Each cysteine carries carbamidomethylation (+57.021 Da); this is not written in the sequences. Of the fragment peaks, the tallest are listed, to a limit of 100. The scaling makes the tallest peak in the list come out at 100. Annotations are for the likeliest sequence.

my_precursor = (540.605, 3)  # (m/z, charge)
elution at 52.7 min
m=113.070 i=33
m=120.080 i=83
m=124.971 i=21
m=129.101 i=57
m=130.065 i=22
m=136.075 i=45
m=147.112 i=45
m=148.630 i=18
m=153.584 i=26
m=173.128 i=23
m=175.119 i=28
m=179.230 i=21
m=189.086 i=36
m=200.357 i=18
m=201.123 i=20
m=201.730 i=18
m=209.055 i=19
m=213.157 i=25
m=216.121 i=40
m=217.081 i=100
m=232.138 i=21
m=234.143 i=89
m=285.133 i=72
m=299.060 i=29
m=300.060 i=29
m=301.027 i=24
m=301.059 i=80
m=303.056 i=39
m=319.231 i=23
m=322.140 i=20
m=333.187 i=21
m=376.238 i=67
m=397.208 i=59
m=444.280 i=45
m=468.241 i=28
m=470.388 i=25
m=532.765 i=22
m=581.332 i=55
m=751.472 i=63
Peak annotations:
  147.11 y1 +K
  234.14 y2 +S
  397.21 y3 +Y
  468.24 y4 +A
  581.33 y5 +L
  285.13 b2 +FH
  129.10 y1-H2O
  322.14 internal AYS
  120.08 imm. F
  136.08 imm. Y
Best match: FHPVDNESLLAYSK, 0.90
Formula: C74H110N18O23; Matched intensity: 37%; Backbone bonds with an ion: 6 of 13; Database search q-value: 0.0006; Observed mass: 1618.793 Da; Order taken from the database: F1-H2, P3-L9

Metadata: The analysed material came from Nitrospira moscoviensis. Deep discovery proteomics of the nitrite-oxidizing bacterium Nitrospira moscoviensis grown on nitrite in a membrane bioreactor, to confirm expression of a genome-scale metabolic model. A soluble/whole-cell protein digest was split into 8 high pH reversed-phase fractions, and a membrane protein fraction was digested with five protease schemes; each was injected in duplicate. Sample conditions: run type: fraction series; strain: M-1; genome: NZ_CP011801.1; material: cells; medium: NOB mineral salts medium with nitrite; setting: membrane bioreactor, steady state; extract: soluble protein fraction, high pH reversed-phase fractionated; fraction: high pH fraction 5. The proteins were cleaved with trypsin. Note that the instrument was Q Exactive.